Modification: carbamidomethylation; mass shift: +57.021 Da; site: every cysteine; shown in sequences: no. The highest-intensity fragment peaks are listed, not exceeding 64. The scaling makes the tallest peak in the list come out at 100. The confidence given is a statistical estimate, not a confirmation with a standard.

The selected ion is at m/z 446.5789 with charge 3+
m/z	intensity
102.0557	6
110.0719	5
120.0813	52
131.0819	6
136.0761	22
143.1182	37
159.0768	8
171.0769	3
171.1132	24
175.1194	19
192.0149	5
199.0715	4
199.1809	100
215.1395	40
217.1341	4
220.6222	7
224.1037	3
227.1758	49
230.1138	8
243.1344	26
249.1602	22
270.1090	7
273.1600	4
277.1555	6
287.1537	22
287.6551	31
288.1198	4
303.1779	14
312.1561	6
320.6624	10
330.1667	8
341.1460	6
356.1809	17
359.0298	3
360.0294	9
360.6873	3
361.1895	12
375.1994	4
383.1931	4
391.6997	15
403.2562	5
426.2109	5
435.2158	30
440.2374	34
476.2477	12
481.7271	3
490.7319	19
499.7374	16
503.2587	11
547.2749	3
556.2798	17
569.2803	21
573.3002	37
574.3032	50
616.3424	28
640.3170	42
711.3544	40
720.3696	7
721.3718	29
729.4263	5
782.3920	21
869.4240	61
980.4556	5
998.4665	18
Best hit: ILLESAAAEHGAR
Match confidence: very high
Chemical formula: C57H96N18O19
Matched intensity: 63%
Backbone bonds with an ion: 10 of 12
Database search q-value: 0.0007
Protein match: ATP synthase gamma chain (atpG, A0A0S4KUZ1)
Position in protein: 235-247
Measured neutral mass: 1336.715 Da
Residues whose order the peaks leave open: G11-A12
Peak assignments: 102.06 is immonium E | 110.07 is immonium H | 131.08 is SA-CO internal | 159.08 is SA internal | 175.12 is y1 | 199.18 is a2 | 215.14 is LE-CO internal | 220.62 is y4++ | 227.18 is b2 | 230.11 is SAA internal | 243.13 is LE internal | 270.11 is ESA-H2O internal | 288.12 is ESA internal | 303.18 is y3 | 312.16 is LES-H2O internal | 320.66 is y6++ | 330.17 is LES internal | 356.18 is y7++ | 391.70 is y8++ | 426.21 is y9-H2O++ | 435.22 is y9++ | 440.24 is y4 | 490.73 is y10-H2O++ | 499.74 is y10++ | 547.27 is y11-H2O++ | 556.28 is y11++ | 569.28 is y5 | 573.30 is b12-H2O++ | 640.32 is y6 | 711.35 is y7 | 782.39 is y8 | 869.42 is y9 | 980.46 is y10-H2O | 998.47 is y10

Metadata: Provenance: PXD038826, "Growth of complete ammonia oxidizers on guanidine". Derived from Candidatus Nitrospira inopinata. enzyme=trypsin. MS2 spectra: HCD, acquired on Q Exactive HF.